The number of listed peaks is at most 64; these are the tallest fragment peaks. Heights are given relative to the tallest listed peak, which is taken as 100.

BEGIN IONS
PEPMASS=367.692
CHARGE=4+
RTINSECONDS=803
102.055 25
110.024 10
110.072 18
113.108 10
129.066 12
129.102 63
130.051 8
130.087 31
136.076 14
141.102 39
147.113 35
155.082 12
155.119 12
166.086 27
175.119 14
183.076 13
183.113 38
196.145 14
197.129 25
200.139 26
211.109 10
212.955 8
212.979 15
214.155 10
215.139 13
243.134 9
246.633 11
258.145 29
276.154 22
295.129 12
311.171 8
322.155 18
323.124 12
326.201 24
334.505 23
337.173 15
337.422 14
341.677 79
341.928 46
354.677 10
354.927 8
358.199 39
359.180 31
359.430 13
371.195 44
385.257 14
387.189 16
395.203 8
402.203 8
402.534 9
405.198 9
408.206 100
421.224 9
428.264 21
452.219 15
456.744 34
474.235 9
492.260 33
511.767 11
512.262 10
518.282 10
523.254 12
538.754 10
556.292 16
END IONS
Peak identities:
| m/z | ion |
|---|---|
| 147.113 | y1 +K |
| 276.154 | y2 +E |
| 405.198 | y3 +E |
| 518.282 | y4 +L |
| 456.744 | y7^2 +HKE |
| 556.292 | y9^2 +AQ |
| 371.195 | y9^3 |
| 129.102 | y1-H2O |
| 130.087 | y1-NH3 |
| 258.145 | y2-H2O |
| 387.189 | y3-H2O |
| 511.767 | y8-H2O^2 |
| 512.262 | y8-NH3^2 |
| 211.109 | b2-NH3 |
| 200.139 | a2 |
| 395.203 | int(HKE) |
| 102.055 | Imm-E |
| 110.072 | Imm-H |
Peptide matches:
1. NLEAQHKELEEK (0.99)
Monoisotopic mass: 1466.7365 Da | Backbone bonds with an ion: 6 of 11 | Precursor neutral mass: 1466.739 Da

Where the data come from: The sample was obtained from Bos taurus. Recorded for this sample: strain: German Holstein; material: kidney cortex and medulla; medium: total mixed ration, 15% crude protein. For digestion, trypsin was used. The experiment used Q Exactive HF as its mass spectrometer.